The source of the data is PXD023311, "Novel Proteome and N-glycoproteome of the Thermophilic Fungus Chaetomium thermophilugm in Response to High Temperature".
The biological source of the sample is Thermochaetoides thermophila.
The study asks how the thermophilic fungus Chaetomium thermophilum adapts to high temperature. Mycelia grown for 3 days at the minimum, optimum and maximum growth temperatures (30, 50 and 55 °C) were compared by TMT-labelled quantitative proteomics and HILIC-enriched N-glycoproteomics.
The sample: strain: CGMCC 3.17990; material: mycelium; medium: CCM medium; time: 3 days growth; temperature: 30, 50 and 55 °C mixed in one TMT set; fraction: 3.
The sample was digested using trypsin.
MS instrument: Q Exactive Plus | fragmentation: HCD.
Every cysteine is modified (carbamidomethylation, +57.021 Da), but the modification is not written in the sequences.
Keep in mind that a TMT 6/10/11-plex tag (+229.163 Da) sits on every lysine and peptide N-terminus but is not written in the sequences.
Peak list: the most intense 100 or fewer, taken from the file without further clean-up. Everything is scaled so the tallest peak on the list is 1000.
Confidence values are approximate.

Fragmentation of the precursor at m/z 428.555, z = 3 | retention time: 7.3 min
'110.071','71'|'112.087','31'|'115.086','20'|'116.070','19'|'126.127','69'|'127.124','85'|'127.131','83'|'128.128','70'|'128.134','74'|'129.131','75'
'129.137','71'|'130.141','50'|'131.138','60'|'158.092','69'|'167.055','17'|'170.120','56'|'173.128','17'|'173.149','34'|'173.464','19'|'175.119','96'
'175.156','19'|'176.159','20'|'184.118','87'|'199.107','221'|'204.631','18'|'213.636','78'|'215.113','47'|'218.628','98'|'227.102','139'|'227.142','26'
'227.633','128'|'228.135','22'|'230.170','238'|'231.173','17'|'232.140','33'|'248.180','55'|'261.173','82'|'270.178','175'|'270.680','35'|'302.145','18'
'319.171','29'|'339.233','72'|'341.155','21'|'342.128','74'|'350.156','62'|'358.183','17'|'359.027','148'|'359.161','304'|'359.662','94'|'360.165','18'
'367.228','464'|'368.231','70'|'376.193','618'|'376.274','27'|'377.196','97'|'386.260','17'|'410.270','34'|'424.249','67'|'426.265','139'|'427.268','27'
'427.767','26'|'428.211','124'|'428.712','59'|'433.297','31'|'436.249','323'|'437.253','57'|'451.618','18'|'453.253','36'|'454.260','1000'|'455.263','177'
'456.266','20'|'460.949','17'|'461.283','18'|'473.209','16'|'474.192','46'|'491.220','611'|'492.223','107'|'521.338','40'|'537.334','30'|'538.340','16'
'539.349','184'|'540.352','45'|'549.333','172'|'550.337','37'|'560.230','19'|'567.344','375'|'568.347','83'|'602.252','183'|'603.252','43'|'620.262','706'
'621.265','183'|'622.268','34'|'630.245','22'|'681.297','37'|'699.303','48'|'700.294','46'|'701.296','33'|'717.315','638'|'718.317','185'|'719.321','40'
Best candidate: HSLPEDGSGR (99%)
Chemical formula: C50[13C]4H87N16[15N]O19; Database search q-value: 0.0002; Taxon: Chaetomium thermophilum; Precursor neutral mass: 1282.643 Da; Order taken from the database: none
Interpreted peaks: immonium H = 110.071, immonium R-NH3 = 112.087, tag reporter = 126.127, tag reporter = 127.124, tag reporter = 127.131, tag reporter = 128.128, tag reporter = 128.134, tag reporter = 129.131, tag reporter = 129.137, tag reporter = 130.141, tag reporter = 131.138, y1-NH3 = 158.092, y1 = 175.119, b1++ = 184.118, internal PE-CO = 199.107, y2-NH3 = 215.113, b2-H2O++ = 218.628, internal PE = 227.102, b2++ = 227.633, b2++ isotope = 228.135, cleaved tag = 230.170, cleaved tag isotope = 231.173, y2 = 232.140, y3-NH3 = 302.145, y3 = 319.171, a1 = 339.233, internal PED = 342.128, y7-H2O++ = 350.156, y4-H2O = 358.183, y7++ = 359.161, y7++ isotope = 359.662, y7++ 2nd isotope = 360.165, b1 = 367.228, b1 isotope = 368.231, y4 = 376.193, y4 isotope = 377.196, a2 = 426.265, a2 isotope = 427.268, b2-H2O = 436.249, b2-H2O isotope = 437.253, b2 = 454.260, b2 isotope = 455.263, b2 2nd isotope = 456.266, y5-H2O = 473.209, y5-NH3 = 474.192, y5 = 491.220, y5 isotope = 492.223, a3 = 539.349, a3 isotope = 540.352, b3-H2O = 549.333, b3-H2O isotope = 550.337, b3 = 567.344, b3 isotope = 568.347, y6-H2O = 602.252, y6-H2O isotope = 603.252, y6 = 620.262, y6 isotope = 621.265, y6 2nd isotope = 622.268, y7-H2O = 699.303, y7-NH3 = 700.294, y7-NH3 isotope = 701.296, y7 = 717.315, y7 isotope = 718.317, y7 2nd isotope = 719.321